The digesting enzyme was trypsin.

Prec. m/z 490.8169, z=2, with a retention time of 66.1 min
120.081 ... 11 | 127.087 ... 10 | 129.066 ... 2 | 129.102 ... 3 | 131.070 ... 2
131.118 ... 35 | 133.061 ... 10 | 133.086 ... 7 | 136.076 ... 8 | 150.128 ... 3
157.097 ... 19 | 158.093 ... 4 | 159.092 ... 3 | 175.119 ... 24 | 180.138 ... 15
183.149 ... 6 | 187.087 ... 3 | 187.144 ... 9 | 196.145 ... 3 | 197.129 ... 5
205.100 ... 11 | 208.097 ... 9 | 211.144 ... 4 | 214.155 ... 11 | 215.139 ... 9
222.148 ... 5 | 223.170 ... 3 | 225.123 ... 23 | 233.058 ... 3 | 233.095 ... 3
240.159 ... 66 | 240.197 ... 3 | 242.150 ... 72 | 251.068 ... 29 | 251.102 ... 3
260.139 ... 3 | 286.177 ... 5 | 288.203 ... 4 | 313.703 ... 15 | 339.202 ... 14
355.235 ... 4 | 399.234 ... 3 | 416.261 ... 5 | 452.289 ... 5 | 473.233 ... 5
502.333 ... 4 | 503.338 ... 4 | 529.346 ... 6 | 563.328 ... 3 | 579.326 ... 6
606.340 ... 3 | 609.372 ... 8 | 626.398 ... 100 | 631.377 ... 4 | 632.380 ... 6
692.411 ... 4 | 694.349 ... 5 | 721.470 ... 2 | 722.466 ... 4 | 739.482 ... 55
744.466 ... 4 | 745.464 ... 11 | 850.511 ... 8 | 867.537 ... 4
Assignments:
175.119	y1
288.203	y2
416.261	y3
529.346	y4
626.398	y5
313.703	y5^2
739.482	y6
867.537	y7
242.150	b2
355.235	b3
452.289	b4
158.093	y1-NH3
399.234	y3-NH3
609.372	y5-NH3
850.511	y7-NH3
225.123	b2-NH3
214.155	a2
183.149	int. LP-CO
211.144	int. LP
339.202	int. QLP
Possible sequences:
1. LQLPLQIR (almost certain)
Modifications: none
Molecular formula: C45H81N13O11
Calculated monoisotopic mass: 979.6179 Da
Matched intensity: 51%
Cleavages seen: 7 of 7
Measured neutral mass: 979.619 Da
Order not fixed by the main ion series: none